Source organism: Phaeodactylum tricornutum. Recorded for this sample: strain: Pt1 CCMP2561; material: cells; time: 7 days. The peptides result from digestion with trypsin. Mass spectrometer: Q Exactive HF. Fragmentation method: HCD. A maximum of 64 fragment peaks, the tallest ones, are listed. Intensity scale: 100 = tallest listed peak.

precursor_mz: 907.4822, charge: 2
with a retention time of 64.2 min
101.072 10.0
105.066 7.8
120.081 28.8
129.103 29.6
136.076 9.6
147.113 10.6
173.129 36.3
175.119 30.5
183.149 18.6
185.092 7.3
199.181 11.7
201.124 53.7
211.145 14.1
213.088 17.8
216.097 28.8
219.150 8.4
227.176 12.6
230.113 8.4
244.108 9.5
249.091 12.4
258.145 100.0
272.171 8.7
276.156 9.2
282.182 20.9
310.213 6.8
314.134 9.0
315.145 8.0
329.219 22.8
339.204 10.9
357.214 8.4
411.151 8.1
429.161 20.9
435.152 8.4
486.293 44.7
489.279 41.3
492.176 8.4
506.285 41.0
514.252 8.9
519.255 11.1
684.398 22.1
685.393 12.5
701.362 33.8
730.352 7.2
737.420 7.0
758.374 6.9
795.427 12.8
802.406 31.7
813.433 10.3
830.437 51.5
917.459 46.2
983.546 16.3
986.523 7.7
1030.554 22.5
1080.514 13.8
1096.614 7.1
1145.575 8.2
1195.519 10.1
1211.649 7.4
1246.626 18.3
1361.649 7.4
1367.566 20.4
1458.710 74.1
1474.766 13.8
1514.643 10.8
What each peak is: immonium Q 101.072, y1-H2O 129.103, y1 147.113, a2 199.181, b2 227.176, y2-H2O 258.145, y2 276.156, b3-H2O 310.213, y4 486.293, internal TM[+15.9949]QD 492.176, y6 684.398, y7-H2O 795.427, y7 813.433, y9 983.546, y10 1096.614, y11 1211.649
Best candidate: ILTM[+15.9949]QDLGIEPTPIEK
Match confidence: near certain, 99%
Mods: oxidation on M4
Chemical formula: C80H136N18O27S
Calculated monoisotopic mass: 1812.9543 Da
Explained intensity: 26%
Cleavages seen: 9 of 15
Protein: NAD-dependent epimerase/dehydratase domain-containing protein (PHATRDRAFT_17671, B7FQ48)
Position in protein: 360-375
Species: Phaeodactylum tricornutum
Order not shown by the fragments: T3-Q5, G8-I9, P11-T12, P13-I14
Probably mixed in: SLGVPDTDLSPTISAADR (2+), giving y1 175.119, b2 201.124, b4 357.214, y5 519.255, y8 830.437, y10 1030.554, y11 1145.575, y12 1246.626, y13 1361.649, y14 1458.710